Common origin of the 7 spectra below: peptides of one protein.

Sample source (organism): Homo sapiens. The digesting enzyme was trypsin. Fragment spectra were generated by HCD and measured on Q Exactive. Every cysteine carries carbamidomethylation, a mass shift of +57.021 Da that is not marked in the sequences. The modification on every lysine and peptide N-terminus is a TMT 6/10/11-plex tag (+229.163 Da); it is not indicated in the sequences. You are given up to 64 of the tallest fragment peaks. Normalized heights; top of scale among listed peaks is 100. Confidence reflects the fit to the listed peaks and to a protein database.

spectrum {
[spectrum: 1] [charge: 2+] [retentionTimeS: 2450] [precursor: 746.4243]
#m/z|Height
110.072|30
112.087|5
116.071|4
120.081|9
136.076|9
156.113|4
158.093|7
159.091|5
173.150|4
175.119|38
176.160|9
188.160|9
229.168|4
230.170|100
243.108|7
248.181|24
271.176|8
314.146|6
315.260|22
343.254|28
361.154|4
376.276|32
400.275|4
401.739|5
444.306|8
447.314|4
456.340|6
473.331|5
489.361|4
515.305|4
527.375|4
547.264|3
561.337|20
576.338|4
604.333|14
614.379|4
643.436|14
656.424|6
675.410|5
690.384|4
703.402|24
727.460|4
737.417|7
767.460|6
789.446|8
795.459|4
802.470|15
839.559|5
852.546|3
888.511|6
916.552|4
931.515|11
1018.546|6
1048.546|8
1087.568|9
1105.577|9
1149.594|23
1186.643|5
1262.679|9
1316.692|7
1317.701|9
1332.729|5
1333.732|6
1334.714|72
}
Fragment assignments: 230.170 [cleaved tag], 175.119 [y1], 343.254 [b1], 703.402 [b4], 1149.594 [y10], 315.260 [a1], 561.337 [y5], 802.470 [b5], 604.333 [b3], 931.515 [b6], 1087.568 [b8-H2O], 1105.577 [b8], 271.176 [y2-NH3], 1048.546 [y9], 789.446 [y7], 444.306 [b2], 737.417 [prec-H2O 2+], 158.093 [y1-NH3], 1018.546 [b7], 888.511 [y8], 675.410 [a4], 1186.643 [b9-H2O], 112.087 [immonium R-NH3], 690.384 [y6], 576.338 [a3], 361.154 [internal TCV]
Best match: LTCVVESSVLR
Reliability: very high

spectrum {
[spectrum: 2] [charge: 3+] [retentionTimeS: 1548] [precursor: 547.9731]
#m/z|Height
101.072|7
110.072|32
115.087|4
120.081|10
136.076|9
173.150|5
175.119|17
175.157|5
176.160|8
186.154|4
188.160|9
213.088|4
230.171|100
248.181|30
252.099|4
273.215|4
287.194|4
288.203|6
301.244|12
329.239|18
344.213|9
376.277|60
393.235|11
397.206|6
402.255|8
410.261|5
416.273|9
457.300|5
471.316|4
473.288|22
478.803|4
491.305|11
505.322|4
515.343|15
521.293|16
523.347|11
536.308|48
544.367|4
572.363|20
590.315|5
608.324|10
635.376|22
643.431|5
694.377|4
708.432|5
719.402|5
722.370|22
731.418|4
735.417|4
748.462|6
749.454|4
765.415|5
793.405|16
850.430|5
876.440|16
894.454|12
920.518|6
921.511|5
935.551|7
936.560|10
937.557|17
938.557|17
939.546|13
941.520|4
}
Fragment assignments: 230.171 [cleaved tag], 376.277 [y1], 536.308 [y2], 635.376 [y3], 722.370 [b4], 793.405 [b5], 521.293 [b2], 876.440 [b6-H2O], 894.454 [b6], 393.235 [b1], 608.324 [b3], 136.076 [immonium Y], 101.072 [immonium Q], 748.462 [y4], 765.415 [a5], 590.315 [b3-H2O], 694.377 [a4]
Best match: YQSNATLVCK
Reliability: very high

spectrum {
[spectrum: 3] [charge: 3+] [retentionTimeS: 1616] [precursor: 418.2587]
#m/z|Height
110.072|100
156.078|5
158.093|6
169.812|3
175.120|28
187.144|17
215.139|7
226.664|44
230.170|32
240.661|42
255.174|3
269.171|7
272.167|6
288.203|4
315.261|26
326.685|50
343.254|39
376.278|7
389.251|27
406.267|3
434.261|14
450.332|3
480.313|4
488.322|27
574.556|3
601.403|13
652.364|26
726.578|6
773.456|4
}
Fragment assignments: 110.072 [immonium H], 326.685 [b4 2+], 240.661 [b2 2+], 343.254 [b1], 230.170 [cleaved tag], 175.120 [y1], 389.251 [y3], 488.322 [y4], 652.364 [b4], 315.261 [a1], 187.144 [internal TI-CO], 601.403 [y5], 269.171 [b3 2+], 215.139 [internal TI], 158.093 [y1-NH3], 480.313 [b2], 773.456 [y7], 288.203 [y2]
Best match: LHGDLVTIR
Reliability: very high

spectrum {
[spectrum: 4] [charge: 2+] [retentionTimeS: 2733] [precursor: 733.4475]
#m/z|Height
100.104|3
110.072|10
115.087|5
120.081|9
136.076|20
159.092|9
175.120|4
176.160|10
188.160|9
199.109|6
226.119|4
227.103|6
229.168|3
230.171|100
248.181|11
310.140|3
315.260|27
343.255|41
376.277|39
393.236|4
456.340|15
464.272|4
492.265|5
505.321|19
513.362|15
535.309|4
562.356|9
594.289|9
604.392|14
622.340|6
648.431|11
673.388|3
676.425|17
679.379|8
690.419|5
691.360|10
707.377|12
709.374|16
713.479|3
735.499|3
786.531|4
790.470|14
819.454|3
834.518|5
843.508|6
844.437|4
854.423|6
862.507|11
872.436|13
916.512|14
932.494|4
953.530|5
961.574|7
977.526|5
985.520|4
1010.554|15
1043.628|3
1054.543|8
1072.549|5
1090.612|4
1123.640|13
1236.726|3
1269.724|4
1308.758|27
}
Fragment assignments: 230.171 [cleaved tag], 343.255 [b1], 376.277 [y1], 315.260 [a1], 136.076 [immonium Y], 505.321 [y2], 676.425 [b4], 1010.554 [y6], 513.362 [b3], 456.340 [b2], 604.392 [y3], 790.470 [y4], 1123.640 [y7], 648.431 [a4], 862.507 [b5], 159.092 [immonium W], 961.574 [b6], 953.530 [y5], 1090.612 [b7]
Best match: IIGYWVEK
Reliability: very high

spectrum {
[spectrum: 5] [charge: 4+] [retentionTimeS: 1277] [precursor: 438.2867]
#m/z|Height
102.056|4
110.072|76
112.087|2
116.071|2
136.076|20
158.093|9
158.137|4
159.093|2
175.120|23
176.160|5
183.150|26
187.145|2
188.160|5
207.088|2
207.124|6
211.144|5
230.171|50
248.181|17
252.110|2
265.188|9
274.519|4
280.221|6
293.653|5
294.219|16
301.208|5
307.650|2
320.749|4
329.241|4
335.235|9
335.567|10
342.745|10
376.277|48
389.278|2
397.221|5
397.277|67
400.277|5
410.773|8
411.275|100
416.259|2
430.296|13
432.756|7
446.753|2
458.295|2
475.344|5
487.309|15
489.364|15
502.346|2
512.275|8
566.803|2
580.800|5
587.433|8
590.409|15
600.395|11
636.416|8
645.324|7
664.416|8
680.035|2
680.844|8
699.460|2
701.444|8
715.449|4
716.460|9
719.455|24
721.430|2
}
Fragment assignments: 411.275 [b3 2+], 110.072 [immonium H], 230.171 [cleaved tag], 376.277 [y1], 183.150 [internal PI-CO], 719.455 [y4], 294.219 [b1 2+], 590.409 [y3], 489.364 [y2], 342.745 [b2 2+], 701.444 [y4-H2O], 587.433 [b1], 211.144 [internal PI], 274.519 [b3 3+], 102.056 [immonium E]
Best match: KPHPIETLK
Reliability: very high

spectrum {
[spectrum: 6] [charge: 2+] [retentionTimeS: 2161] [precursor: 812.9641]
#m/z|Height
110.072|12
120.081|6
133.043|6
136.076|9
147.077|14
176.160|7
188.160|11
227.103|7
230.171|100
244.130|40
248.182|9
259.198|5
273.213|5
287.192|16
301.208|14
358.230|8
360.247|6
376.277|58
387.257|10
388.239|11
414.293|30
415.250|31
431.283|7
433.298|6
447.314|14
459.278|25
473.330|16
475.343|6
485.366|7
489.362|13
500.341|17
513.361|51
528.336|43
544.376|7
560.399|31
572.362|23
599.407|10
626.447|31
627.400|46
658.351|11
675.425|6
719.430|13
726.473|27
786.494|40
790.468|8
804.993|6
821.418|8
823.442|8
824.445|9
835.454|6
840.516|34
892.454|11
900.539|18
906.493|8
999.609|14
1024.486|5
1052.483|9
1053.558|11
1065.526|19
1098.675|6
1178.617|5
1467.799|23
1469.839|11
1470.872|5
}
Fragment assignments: 230.171 [cleaved tag], 376.277 [y1], 560.399 [y3], 459.278 [b3], 572.362 [b4], 1065.526 [b8], 287.192 [b1], 447.314 [y2], 719.430 [b5], 388.239 [b2], 1053.558 [y7], 906.493 [y6], 790.468 [b6], 431.283 [a3], 120.081 [immonium F], 835.454 [y5], 360.247 [a2], 133.043 [immonium C(cam)], 675.425 [y4], 259.198 [a1], 1178.617 [b9]
Best match: GTAIFACDIAK
Reliability: very high

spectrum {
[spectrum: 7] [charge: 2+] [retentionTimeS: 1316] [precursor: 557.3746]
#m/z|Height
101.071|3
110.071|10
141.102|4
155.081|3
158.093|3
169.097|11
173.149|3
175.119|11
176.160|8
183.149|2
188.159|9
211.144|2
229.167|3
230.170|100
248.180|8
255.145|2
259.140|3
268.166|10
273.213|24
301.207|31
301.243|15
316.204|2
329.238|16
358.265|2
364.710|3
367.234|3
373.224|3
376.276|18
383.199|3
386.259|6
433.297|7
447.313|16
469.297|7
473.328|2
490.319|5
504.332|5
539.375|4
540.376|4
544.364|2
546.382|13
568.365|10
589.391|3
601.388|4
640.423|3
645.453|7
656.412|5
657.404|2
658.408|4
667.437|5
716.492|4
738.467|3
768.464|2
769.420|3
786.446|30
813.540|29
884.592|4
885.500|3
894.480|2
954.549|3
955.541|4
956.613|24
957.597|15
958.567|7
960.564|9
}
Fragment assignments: 230.170 [cleaved tag], 301.207 [b1], 813.540 [y6], 273.213 [a1], 376.276 [y1], 447.313 [y2], 546.382 [y3], 568.365 [b4], 268.166 [internal PAV], 469.297 [b3], 645.453 [y4], 667.437 [b5], 716.492 [y5], 738.467 [b6], 367.234 [internal PAVV], 358.265 [y1-H2O]
Best match: APAVVAK
Reliability: very high

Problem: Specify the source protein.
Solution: Titin (TTN, Q8WZ42).